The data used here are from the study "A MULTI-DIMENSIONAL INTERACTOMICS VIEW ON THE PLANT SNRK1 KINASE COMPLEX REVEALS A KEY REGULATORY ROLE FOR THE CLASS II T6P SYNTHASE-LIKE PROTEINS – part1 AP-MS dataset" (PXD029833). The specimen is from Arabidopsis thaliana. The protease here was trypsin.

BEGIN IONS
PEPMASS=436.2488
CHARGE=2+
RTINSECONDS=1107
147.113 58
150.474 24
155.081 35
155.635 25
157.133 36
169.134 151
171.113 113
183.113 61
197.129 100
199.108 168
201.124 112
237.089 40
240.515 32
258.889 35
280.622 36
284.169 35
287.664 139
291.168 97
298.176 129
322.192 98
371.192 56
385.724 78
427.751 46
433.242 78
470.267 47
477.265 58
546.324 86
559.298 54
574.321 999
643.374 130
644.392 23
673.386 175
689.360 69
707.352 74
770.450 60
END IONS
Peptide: TPVPSVSGK, secure
Modifications: none
Precursor mass error: +2.3 ppm
Cleavages seen: 6 of 8
Measured neutral mass: 870.483 Da
Residues the ladder does not order: S5-V6, S7-G8
Fragment assignments:
  147.113 y_1
  291.168 y_3
  477.265 y_5
  574.321 y_6
  287.664 y_6++
  673.386 y_7
  385.724 y_8++
  199.108 b_2
  298.176 b_3
  171.113 a_2
  169.134 internal PV-CO
  197.129 internal PV
  371.192 internal PSVS